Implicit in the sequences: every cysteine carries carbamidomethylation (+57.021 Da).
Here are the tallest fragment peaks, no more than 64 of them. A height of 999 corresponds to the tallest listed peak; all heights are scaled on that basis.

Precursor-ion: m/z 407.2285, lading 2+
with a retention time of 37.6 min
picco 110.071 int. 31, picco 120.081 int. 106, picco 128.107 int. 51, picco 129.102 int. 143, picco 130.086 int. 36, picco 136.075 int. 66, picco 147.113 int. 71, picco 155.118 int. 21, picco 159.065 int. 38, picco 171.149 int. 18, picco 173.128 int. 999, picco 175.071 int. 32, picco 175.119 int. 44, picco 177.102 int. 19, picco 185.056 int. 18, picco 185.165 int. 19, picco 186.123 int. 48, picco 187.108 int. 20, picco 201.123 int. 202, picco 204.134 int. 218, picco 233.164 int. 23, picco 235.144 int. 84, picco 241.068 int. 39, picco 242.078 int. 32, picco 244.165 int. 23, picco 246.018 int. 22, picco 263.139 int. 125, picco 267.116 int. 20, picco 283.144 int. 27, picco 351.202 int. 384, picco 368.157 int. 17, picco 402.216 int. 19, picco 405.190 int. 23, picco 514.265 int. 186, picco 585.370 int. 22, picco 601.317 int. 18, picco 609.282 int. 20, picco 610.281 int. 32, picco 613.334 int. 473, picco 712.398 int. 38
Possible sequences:
  TVVYFGK: 0.99
Modifications: none | Theoretical neutral mass: 812.4432 Da | Matched intensity: 84% | Bond coverage: 6 of 6 | Stretches of unproven order: none
What each peak is: a2 = 173.128, y5 = 613.334, y3 = 351.202, y2 = 204.134, b2 = 201.123, y4 = 514.265, y1-H2O = 129.102, internal VY = 263.139, Imm-F = 120.081, internal VY-CO = 235.144, y1 = 147.113, Imm-Y = 136.075, y2-H2O = 186.123, y6 = 712.398, y1-NH3 = 130.086, y2-NH3 = 187.108, internal YFG = 368.157

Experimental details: Taxon: Homo sapiens. Precursors were fragmented using HCD.